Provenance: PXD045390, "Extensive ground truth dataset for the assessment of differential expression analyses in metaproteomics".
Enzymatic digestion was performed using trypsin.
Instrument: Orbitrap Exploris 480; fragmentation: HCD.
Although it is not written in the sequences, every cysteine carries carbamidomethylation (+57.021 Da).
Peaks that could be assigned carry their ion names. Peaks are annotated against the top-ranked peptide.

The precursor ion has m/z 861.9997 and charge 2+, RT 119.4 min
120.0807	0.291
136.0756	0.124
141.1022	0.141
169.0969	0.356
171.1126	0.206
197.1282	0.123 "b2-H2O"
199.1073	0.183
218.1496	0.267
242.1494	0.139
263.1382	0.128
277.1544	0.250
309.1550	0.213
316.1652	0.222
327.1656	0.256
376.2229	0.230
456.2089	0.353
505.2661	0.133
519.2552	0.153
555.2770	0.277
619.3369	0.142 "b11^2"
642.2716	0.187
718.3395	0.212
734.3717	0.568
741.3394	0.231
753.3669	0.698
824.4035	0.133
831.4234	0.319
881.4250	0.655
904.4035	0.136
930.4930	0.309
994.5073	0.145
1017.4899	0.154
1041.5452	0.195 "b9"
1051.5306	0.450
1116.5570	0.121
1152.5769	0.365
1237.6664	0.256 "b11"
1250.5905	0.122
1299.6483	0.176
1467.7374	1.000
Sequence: ITEEKPELTPVIAGLI (about even)
Observed mass: 1721.985 Da
Probable second peptide in the scan: ADPTQEVYLVPAFTGLGAPHWDAK, charge 3, m/z 861.77; its peaks: y2 = 218.1496, y4 = 519.2552, b6 = 642.2716, b7 = 741.3394, y6 = 753.3669, y7 = 824.4035, y8 = 881.4250, b8 = 904.4035, y9 = 994.5073, b9 = 1017.4899, y10 = 1051.5306, b10 = 1116.5570, y11 = 1152.5769, y12 = 1299.6483, y14 = 1467.7374